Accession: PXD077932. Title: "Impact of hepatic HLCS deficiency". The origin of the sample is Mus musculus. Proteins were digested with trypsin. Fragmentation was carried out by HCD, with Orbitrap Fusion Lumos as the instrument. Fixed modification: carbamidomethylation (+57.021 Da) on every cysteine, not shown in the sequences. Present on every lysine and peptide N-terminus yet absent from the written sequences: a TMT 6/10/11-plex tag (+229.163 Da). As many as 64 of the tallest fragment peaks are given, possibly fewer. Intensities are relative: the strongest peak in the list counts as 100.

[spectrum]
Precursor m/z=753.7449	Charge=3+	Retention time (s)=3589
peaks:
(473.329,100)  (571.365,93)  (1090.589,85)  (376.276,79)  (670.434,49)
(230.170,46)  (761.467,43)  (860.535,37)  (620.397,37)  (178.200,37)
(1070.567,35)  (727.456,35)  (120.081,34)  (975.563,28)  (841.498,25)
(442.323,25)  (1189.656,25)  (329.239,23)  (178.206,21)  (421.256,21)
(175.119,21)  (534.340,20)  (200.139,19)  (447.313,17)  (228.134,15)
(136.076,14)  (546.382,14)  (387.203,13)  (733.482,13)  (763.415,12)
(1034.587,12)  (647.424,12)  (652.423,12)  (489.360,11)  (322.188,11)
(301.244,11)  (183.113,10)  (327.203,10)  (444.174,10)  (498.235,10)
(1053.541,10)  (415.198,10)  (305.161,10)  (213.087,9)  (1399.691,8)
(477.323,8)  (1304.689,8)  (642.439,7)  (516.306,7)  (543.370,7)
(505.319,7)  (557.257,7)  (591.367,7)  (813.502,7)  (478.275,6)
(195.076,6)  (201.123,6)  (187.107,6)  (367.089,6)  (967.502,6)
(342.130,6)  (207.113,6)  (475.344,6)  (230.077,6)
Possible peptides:
1. VIEVGNNDVDDVNIIVFR (0.99)
Chemical formula: C97[13C]4H164N25[15N]O32
Calculated mass: 2258.2110 Da
Precursor mass error: +0.8 ppm
Share of listed intensity explained: 61%
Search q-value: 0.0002
Organism: Mus musculus
What each peak is:
y1 175.119
y2 322.188
y3 421.256
y4 534.340
y5 647.424
y6 761.467
y7 860.535
y8 975.563
y9 1090.589
y10 1189.656
y11 1304.689
b1 329.239
b2 442.323
b3 571.365
b4 670.434
b5 727.456
b6 841.498
b8 1070.567
b11 1399.691
y2-NH3 305.161
b4-H2O 652.423
b8-NH3 1053.541
a1 301.244
a3 543.370
a4 642.439
a6 813.502
int NI-CO 200.139
int NI 228.134
int ND 230.077
int VNI 327.203
int NDVD 444.174
F immonium 120.081
whole tag 230.170